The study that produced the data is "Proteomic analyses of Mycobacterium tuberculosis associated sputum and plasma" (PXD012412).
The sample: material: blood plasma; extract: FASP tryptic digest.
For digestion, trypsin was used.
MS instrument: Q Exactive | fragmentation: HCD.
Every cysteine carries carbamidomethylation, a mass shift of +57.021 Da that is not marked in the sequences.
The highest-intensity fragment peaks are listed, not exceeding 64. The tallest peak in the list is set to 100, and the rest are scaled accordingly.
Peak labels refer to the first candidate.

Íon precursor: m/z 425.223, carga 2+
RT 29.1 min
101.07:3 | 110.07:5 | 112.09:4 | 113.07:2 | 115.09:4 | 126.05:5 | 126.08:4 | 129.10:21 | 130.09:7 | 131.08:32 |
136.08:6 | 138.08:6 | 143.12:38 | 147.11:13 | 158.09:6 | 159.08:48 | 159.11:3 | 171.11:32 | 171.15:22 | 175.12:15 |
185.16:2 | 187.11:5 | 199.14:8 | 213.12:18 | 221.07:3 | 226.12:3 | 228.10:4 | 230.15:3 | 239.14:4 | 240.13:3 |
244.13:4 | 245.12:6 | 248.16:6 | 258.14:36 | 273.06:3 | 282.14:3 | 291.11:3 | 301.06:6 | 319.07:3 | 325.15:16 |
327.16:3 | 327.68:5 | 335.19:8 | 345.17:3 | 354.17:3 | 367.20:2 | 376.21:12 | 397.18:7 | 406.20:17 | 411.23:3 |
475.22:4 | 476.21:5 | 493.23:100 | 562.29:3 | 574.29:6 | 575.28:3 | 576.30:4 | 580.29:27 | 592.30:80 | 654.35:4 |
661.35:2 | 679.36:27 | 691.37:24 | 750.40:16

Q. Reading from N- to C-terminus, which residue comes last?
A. Arginine, written R.

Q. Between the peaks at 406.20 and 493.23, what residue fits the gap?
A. A gap of 87.03 fits serine (S), residue mass 87.03.

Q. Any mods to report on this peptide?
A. No.

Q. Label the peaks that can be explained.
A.
m/z 175.12: y1
m/z 406.20: y4
m/z 493.23: y5
m/z 592.30: y6
m/z 691.37: y7
m/z 159.08: b2
m/z 258.14: b3
m/z 158.09: y1-NH3
m/z 245.12: y2-NH3
m/z 475.22: y5-H2O
m/z 476.21: y5-NH3
m/z 574.29: y6-H2O
m/z 240.13: b3-H2O
m/z 131.08: a2
m/z 230.15: a3
m/z 143.12: AV-CO internal
m/z 159.11: VS-CO internal
m/z 171.11: AV internal
m/z 171.15: VV-CO internal
m/z 187.11: VS internal
m/z 199.14: VV internal
m/z 226.12: VSG-H2O internal
m/z 244.13: VSG internal
m/z 112.09: immonium R-NH3

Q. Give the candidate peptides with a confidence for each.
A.
1) SAVVSGSSR (99%)

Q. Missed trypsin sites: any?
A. It has none.

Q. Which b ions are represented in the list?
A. b2 and b3.